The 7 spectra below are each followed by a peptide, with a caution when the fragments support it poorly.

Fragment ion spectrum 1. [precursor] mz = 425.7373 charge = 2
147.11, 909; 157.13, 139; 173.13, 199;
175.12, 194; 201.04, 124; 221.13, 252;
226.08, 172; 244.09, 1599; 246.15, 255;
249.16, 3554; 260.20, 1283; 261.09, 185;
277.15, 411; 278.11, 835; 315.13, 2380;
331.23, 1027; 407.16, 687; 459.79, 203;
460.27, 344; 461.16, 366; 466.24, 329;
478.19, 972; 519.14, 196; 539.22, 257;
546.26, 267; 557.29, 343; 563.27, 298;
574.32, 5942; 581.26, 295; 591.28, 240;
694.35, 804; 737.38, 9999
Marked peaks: 147.11 is y1 +K, 260.20 is y2 +L, 331.23 is y3 +A, 460.27 is y4 +E, 574.32 is y5 +N, 737.38 is y6 +Y, 277.15 is b2 +IY, 591.28 is b5 +NEA, 557.29 is y5-NH3, 249.16 is a2, 226.08 is int. NE-H2O, 244.09 is int. NE, 278.11 is int. YN, 315.13 is int. NEA, 407.16 is int. YNE, 478.19 is int. YNEA
Call: IYNEALK, 0.50; alternatively LYNEALK, 0.50

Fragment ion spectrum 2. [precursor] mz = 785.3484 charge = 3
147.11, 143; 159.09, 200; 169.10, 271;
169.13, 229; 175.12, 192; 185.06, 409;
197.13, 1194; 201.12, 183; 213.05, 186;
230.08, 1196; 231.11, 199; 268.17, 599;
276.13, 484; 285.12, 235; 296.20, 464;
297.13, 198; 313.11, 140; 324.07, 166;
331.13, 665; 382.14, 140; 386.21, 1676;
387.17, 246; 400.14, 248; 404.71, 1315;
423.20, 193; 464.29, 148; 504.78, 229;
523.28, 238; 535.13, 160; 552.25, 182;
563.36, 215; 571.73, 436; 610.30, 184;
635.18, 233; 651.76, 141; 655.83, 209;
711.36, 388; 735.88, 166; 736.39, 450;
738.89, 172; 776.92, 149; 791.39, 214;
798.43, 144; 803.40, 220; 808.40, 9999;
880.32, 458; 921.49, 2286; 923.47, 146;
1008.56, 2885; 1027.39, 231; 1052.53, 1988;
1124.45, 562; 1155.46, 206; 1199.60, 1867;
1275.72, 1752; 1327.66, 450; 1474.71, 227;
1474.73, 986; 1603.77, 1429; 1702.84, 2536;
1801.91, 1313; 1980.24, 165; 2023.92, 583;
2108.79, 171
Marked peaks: 175.12 is y1 +R, 386.21 is y3 +PN, 523.28 is y4 +H, 610.30 is y5 +S, 711.36 is y6 +T, 808.40 is y7 +P, 404.71 is y7++, 921.49 is y8 +L, 1052.53 is y9 +M, 1199.60 is y10 +F, 1327.66 is y11 +Q, 1474.73 is y12 +F, 1603.77 is y13 +E, 1702.84 is y14 +V, 1801.91 is y15 +V, 2023.92 is y16 +C[+119.0041], 230.08 is b2 +DN, 331.13 is b3 +T, 880.32 is b7, 1027.39 is b8 +F, 791.39 is y7-NH3, 655.83 is y11-NH3++, 213.05 is b2-NH3, 313.11 is b3-H2O, 535.13 is b4-H2O, 635.18 is b5-NH3, 276.13 is int. FQ, 324.07 is int. TC[+119.0041], 423.20 is int. FQF, 552.25 is int. EFQF
Call: DNTC[+119.0041]VVEFQFMLPTSHPNR, 0.40

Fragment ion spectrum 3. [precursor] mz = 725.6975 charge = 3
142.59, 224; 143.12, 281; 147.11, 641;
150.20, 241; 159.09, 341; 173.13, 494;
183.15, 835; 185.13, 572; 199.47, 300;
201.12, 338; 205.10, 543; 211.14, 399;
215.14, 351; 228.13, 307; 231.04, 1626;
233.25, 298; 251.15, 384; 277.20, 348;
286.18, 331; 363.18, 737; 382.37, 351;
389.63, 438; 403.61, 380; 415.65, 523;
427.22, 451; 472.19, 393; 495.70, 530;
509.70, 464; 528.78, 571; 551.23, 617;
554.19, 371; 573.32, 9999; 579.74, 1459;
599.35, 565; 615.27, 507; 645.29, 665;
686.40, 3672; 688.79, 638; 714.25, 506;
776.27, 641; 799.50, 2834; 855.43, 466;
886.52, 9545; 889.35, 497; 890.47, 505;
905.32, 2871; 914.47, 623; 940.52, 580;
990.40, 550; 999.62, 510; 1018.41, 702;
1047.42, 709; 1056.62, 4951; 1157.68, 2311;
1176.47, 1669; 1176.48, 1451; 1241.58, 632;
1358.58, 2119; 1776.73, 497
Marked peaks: 147.11 is y1 +K, 363.18 is y3 +SE, 573.32 is y5 +PL, 686.40 is y6 +L, 799.50 is y7 +L, 886.52 is y8 +S, 999.62 is y9 +L, 1056.62 is y10 +G, 1157.68 is y11 +T, 905.32 is b5, 1018.41 is b6 +L, 509.70 is b6++, 1176.48 is b8 +TG, 645.29 is b9++ +L, 688.79 is b10++ +S, 551.23 is b7-H2O++, 579.74 is b8-H2O++, 1358.58 is b10-H2O, 173.13 is int. LS-CO, 183.15 is int. LP-CO, 201.12 is int. LS, 211.14 is int. LP, 215.14 is int. LT, 427.22 is int. PLSE
Call: C(+305.07)RPDQLTGLSLLPLSEK, 0.70

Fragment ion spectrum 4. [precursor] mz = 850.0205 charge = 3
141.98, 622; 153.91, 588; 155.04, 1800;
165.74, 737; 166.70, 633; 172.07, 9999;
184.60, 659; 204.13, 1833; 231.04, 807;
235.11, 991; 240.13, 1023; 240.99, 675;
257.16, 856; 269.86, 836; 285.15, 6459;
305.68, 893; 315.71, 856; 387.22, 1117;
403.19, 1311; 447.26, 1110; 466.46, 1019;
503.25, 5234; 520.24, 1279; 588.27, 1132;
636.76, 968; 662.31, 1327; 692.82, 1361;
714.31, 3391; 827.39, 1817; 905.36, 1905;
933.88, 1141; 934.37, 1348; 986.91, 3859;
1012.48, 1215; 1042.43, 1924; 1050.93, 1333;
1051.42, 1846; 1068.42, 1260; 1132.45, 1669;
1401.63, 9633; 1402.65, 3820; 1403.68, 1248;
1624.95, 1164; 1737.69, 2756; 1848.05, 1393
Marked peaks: 204.13 is y2 +GK, 520.24 is y5 +NSD, 714.31 is y7 +GH, 827.39 is y8 +L, 1012.48 is y10 +GQ, 588.27 is y11++ +Y, 1401.63 is y13 +PE, 905.36 is y14++ +C[+305.0682], 933.88 is y15++ +G, 1050.93 is y17++ +SF, 1132.45 is y18++ +Y, 172.07 is b2 +GN, 285.15 is b3 +L, 155.04 is b2-NH3, 257.16 is a3, 235.11 is int. SF
Call: GNLYSFGC[+305.0682]PEYGQLGHNSDGK, 0.40

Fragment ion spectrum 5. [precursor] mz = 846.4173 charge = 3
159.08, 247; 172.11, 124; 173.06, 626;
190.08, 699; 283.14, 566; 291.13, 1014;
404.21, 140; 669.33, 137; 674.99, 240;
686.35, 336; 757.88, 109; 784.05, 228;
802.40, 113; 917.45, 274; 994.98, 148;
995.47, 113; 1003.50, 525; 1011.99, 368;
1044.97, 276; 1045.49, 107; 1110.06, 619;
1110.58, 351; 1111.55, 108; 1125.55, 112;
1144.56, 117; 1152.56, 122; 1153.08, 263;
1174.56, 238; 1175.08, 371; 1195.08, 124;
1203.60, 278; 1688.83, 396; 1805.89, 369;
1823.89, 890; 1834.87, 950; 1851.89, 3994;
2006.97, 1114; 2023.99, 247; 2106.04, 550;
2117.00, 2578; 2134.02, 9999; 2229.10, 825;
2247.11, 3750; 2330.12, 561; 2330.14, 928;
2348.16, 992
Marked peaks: no assignments
Call: unknown

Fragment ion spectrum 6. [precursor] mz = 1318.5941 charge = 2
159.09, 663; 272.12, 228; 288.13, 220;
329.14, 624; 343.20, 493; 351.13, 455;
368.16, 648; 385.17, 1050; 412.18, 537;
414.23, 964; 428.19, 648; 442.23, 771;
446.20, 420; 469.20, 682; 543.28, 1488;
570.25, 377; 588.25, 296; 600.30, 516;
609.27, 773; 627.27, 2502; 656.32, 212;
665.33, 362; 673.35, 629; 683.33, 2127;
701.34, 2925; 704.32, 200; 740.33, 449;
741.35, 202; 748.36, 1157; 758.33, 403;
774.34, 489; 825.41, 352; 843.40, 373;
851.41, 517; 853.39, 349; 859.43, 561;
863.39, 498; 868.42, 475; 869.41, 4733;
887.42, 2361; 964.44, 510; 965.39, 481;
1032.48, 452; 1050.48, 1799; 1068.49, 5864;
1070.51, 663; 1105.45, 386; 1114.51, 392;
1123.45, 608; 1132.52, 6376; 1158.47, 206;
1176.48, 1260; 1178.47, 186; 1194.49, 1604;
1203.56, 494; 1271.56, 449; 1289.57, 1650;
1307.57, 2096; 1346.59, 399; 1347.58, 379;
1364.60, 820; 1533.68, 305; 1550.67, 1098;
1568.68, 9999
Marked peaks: no assignments
Call: unknown

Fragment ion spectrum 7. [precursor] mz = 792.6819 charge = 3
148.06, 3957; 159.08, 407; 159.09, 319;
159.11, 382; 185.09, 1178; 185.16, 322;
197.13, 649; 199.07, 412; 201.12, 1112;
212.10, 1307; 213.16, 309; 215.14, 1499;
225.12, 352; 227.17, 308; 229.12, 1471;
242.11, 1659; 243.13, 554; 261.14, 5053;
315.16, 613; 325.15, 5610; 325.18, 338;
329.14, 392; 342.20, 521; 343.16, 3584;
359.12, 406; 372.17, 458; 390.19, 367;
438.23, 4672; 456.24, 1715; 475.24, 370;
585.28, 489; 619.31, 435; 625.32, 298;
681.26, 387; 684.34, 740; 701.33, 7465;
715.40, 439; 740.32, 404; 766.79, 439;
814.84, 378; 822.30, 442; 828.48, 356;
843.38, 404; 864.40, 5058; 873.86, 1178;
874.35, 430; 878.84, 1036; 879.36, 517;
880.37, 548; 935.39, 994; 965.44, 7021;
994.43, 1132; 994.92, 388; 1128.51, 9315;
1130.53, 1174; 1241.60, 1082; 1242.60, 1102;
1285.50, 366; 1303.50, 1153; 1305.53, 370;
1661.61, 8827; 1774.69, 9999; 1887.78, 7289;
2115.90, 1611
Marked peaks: 148.06 is y1 +E, 261.14 is y2 +L, 390.19 is y3 +E, 1303.50 is b10, 1661.61 is b14, 1774.69 is b15 +L, 1887.78 is b16 +L, 2115.90 is b18 +VE, 243.13 is y2-H2O, 372.17 is y3-H2O, 1285.50 is b10-H2O, 822.30 is b14-H2O++, 878.84 is b15-H2O++, 935.39 is b16-H2O++, 159.11 is a2, 342.20 is int. DLL, 343.16 is int. VGEG, 359.12 is int. GEGD
Call: SVHC[+305.0682]QAGDTVGEGDLLVELE, 0.35

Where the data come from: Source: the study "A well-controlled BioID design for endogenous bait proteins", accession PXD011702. The sample was prepared from Homo sapiens. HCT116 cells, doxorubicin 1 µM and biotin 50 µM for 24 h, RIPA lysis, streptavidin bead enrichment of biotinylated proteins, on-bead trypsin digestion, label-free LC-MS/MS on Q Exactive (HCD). Protease used: trypsin. MS used: Q Exactive. Charge deconvolution was applied to those fragments whose charge was readable.